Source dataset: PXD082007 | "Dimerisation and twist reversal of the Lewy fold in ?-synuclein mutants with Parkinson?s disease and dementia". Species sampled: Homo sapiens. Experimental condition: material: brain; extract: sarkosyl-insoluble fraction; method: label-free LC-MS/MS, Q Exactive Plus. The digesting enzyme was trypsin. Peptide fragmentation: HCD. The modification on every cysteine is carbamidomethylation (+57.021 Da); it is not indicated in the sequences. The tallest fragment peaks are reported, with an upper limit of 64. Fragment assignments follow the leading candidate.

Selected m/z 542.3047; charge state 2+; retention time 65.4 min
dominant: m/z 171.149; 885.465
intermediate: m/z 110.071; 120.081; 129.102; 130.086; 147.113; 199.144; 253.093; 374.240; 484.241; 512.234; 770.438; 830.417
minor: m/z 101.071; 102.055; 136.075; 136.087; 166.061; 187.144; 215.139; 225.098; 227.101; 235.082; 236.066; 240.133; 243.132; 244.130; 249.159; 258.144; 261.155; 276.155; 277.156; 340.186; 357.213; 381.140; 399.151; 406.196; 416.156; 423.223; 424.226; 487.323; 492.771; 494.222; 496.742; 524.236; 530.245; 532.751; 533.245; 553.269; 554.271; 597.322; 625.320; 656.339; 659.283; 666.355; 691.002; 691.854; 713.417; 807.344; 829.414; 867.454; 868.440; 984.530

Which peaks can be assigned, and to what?
171.15 a2, 885.47 y8, 199.14 b2, 129.10 y1-H2O, 147.11 y1, 374.24 y3, 130.09 y1-NH3, 770.44 y7, 713.42 y6, 261.16 y2, 357.21 y6++, 399.15 int N(deam)GPE, 102.06 imm. E, 487.32 y4, 868.44 y8-NH3, 984.53 y9, 215.14 int EI-CO, 867.45 y8-H2O, 492.77 y9++, 340.19 int PEI, 243.13 int EI, 227.10 int PE, 244.13 y2-NH3

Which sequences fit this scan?
VVN(deam)GPEILNK [99%]

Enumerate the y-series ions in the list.
y1, y2, y3, y4, y6, y7, y8 and y9.

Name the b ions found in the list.
b2.